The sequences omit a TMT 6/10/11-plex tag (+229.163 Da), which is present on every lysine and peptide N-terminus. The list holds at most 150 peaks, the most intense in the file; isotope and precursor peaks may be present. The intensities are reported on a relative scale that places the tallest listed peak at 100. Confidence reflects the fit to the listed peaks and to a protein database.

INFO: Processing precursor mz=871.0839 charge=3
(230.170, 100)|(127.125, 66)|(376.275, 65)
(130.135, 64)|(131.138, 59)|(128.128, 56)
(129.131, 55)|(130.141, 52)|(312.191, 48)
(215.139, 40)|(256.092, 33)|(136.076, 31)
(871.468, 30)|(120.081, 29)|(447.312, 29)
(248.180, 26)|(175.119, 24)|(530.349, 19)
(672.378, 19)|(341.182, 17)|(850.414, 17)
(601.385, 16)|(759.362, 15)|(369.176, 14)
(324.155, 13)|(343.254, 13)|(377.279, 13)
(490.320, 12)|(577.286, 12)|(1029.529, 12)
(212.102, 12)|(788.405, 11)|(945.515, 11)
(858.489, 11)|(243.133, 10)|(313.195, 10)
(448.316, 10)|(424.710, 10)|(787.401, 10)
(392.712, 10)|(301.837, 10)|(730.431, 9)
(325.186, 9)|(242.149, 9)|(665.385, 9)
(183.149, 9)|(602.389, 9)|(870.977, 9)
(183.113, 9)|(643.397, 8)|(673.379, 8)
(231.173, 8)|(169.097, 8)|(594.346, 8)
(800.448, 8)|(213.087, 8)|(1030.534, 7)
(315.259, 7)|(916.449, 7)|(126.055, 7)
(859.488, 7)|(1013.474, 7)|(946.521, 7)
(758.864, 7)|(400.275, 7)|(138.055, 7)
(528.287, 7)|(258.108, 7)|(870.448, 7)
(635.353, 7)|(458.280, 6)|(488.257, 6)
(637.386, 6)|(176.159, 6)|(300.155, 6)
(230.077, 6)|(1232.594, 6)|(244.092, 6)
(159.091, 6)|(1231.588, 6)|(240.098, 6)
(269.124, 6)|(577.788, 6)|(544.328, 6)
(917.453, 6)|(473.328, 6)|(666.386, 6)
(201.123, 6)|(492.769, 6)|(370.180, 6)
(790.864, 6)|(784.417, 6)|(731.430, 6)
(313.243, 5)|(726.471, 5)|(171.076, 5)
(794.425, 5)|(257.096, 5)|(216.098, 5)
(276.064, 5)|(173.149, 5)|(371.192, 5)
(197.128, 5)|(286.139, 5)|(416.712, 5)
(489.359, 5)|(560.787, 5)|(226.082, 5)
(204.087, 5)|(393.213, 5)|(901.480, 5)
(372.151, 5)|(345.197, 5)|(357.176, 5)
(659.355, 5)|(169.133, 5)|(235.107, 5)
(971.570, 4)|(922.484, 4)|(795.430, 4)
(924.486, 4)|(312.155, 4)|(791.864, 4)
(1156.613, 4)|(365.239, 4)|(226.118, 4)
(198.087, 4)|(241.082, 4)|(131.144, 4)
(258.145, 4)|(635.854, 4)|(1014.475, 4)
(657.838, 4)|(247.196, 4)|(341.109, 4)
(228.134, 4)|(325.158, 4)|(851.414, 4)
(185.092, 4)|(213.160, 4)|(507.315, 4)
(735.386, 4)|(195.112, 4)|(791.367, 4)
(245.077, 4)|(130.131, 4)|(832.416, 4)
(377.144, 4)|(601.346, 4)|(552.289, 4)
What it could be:
1) RMEADISAM[Oxidation]QSDLEDAINAQR with an M+2 precursor, 0.40
2) RMEADISAM[Oxidation]Q[Deamidated]SDLEDAINAQR with an M+1 precursor, 0.30
3) RM[Oxidation]EADISAMQSDLEDAINAQR with an M+2 precursor, 0.10
Precursor neutral mass: 2610.230 Da (M+2 peak)
Interpreted peaks (top candidate): 175.119 = y1, 488.257 = y4, 601.346 = y5, 672.378 = y6, 787.401 = y7, 916.449 = y8, 1029.529 = y9, 1231.588 = y11, 832.416 = b5, 416.712 = b5^2, 552.289 = b8^2, 790.864 = b12^2, 1232.594 = b9-18, 230.170 = intact tag, 127.125 = tag reporter, 128.128 = tag reporter, 129.131 = tag reporter, 130.131 = tag reporter, 130.135 = tag reporter, 130.141 = tag reporter, 131.138 = tag reporter, 131.144 = tag reporter, 231.173 = intact tag M+1, 673.379 = y6 M+1, 788.405 = y7 M+1, 791.367 = b12^2 M+1, 791.864 = b12^2 M+2, 917.453 = y8 M+1, 1030.534 = y9 M+1

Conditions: Origin (species): Haliotis discus hannai. Ganglia lysed in urea/SDS buffer, trypsin digested, desalted, TMT 10-plex labelled, high-pH C18 fractionated into 10 fractions; EASY-nLC 1200 with Q Exactive HF-X, positive DDA, top-40 HCD. The sample: run type: fraction series; material: cerebral ganglion; time of day: 00:00 (group D) and 12:00 (group L) mixed in TMT set. Protease for the digest: trypsin. Method used for fragmentation: HCD.